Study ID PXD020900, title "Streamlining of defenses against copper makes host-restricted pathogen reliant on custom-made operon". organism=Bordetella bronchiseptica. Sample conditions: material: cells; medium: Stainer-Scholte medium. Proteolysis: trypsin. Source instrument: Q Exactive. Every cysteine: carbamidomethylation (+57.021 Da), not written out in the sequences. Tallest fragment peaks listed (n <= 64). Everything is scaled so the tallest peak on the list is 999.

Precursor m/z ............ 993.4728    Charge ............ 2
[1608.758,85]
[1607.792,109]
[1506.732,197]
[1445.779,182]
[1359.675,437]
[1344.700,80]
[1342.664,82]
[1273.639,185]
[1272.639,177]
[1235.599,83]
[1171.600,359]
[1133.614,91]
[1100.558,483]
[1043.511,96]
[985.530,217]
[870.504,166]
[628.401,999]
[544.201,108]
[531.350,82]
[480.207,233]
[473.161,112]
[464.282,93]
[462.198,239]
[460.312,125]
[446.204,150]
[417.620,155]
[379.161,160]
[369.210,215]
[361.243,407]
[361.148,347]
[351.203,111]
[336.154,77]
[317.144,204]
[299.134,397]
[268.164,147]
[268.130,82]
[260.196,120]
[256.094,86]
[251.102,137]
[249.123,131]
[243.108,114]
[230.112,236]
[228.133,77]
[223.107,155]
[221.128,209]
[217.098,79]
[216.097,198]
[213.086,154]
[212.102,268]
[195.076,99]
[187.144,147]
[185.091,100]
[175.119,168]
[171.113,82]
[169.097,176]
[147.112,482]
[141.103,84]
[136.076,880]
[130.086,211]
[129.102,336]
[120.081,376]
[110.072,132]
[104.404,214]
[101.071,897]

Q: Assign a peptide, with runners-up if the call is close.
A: YSQTFSTADDNQPAVTIK (prob. 0.99)

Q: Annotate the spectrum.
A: 101.071 imm(Q); 120.081 imm(F); 129.102 y1-H2O; 130.086 y1-NH3; 136.076 imm(Y); 141.103 int PA-CO; 147.112 y1; 169.097 int PA; 171.113 int AV; 212.102 int QT-H2O; 216.097 int SQ; 221.128 int TF-CO; 223.107 a2; 230.112 int QT; 243.108 int NQ; 249.123 int TF; 251.102 b2; 260.196 y2; 268.164 int PAV; 299.134 int SQT-H2O; 317.144 int SQT; 336.154 int TFS; 361.148 b3-H2O; 361.243 y3; 369.210 int PAVT; 379.161 b3; 460.312 y4; 462.198 b4-H2O; 473.161 int DDNQ; 480.207 b4; 531.350 y5; 628.401 y6; 870.504 y8; 985.530 y9; 1100.558 y10; 1171.600 y11; 1272.639 y12; 1273.639 y12 iso1; 1359.675 y13; 1506.732 y14; 1607.792 y15

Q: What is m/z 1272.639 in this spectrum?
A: At m/z 1272.639: y12, corresponding to the last 12 residues (TADDNQPAVTIK), charge 1+.